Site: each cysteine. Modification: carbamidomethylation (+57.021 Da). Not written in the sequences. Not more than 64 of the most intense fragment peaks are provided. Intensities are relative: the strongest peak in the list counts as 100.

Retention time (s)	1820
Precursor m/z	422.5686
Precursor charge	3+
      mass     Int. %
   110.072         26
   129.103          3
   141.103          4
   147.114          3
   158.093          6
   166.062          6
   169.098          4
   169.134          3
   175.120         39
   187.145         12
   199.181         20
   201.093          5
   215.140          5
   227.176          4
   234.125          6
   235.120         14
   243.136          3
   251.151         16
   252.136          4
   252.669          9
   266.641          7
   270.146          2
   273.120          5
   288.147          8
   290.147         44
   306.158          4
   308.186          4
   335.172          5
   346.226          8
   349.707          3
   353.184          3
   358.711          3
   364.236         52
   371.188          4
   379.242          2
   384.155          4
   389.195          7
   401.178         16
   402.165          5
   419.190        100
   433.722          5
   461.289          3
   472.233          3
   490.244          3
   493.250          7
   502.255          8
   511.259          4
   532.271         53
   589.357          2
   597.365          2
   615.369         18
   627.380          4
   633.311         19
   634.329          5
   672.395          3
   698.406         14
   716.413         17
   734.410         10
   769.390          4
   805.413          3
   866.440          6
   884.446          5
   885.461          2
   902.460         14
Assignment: LIHPATTLEDR
Conf.: 0.99
Modified residues: none | Formula: C55H92N16O18 | Calculated mass: 1264.6776 Da | Precursor error: +5.1 ppm | Intensity explained: 77% | Source protein: Protein Smaug homolog 2 (SAMD4B, Q5PRF9) | Residues: 130-140
Annotation: 419.190 = y3; 532.271 = y4; 364.236 = b3; 290.147 = y2; 175.120 = y1; 110.072 = imm H; 199.181 = a2; 615.369 = b6-H2O; 716.413 = b7-H2O; 401.178 = y3-H2O; 251.151 = int. IH; 902.460 = y8; 235.120 = int. HP; 187.145 = int. TL-CO; 346.226 = b3-H2O; 266.641 = y4^2+; 158.093 = y1-NH3; 215.140 = int. TL; 273.120 = y2-NH3; 201.093 = y3-H2O^2+; 884.446 = y8-H2O; 402.165 = y3-NH3; 169.098 = int. PA; 252.136 = int. PAT-H2O; 511.259 = y9-H2O^2+; 306.158 = int. HPA; 141.103 = int. PA-CO; 308.186 = b6-H2O^2+; 227.176 = b2; 358.711 = b7-H2O^2+; 805.413 = y7; 243.136 = int. LE; 461.289 = b4; 270.146 = int. PAT

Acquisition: Taxonomy: Homo sapiens. Fragmented by HCD.